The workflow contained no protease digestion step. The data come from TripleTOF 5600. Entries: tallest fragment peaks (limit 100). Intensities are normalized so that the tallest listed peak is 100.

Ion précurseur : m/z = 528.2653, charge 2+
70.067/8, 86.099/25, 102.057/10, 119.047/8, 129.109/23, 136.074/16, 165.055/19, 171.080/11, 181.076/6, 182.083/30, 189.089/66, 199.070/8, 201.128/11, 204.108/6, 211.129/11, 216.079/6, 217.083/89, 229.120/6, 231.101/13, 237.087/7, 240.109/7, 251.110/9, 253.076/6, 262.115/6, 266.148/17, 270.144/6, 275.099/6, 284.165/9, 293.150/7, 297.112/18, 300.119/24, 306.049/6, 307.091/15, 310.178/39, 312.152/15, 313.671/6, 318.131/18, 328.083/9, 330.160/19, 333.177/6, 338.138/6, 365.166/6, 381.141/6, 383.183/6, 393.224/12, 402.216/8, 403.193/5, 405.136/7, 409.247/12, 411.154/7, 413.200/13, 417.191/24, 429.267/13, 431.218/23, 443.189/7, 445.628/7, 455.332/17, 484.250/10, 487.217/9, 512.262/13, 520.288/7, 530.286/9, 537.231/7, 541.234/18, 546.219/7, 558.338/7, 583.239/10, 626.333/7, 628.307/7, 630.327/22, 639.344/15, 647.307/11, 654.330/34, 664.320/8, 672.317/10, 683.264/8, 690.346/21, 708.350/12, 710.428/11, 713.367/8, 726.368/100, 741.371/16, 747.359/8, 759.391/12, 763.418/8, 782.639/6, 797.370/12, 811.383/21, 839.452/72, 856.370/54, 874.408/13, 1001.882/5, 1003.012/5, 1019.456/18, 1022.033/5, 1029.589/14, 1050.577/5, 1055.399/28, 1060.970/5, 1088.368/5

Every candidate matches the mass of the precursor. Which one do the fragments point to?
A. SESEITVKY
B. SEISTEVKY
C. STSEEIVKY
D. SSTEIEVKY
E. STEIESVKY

B - SEISTEVKY. b and y ions matched in the spectrum: 5 for A, 9 for B, 4 for C, 3 for D and 6 for E.

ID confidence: probable, 95%
Ion assignments: 86.099: immonium L/I, 102.057: immonium E, 136.074: immonium Y, 182.083: y1, 189.089: a2, 199.070: b2-H2O, 217.083: b2, 293.150: y2-NH3, 300.119: internal STE-H2O, 310.178: y2, 312.152: b3-H2O, 318.131: internal STE, 330.160: b3, 409.247: y3, 417.191: b4, 431.218: internal EIST, 520.288: y4-H2O, 639.344: y5, 708.350: y6-H2O, 726.368: y6, 839.452: y7